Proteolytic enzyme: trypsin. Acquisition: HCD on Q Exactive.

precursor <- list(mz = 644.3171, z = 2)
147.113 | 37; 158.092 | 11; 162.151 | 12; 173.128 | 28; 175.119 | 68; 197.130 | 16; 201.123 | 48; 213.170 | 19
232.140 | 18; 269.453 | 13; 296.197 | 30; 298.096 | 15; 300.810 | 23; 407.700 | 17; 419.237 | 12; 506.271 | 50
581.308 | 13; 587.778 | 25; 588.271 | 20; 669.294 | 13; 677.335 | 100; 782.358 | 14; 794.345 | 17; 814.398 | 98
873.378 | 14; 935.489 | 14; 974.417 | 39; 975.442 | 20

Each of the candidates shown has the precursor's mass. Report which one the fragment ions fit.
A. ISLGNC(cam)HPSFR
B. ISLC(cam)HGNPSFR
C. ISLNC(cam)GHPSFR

The answer is B.

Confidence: secure
Peak identities: {"y1-NH3": 158.09, "a2": 173.13, "y1": 175.12, "b2": 201.12, "b3-H2O": 296.20, "internal-C(cam)H": 298.10, "y7²⁺": 407.70, "y4": 506.27, "y10²⁺": 587.78, "y6": 677.34, "b7": 782.36, "y7": 814.40, "y8": 974.42}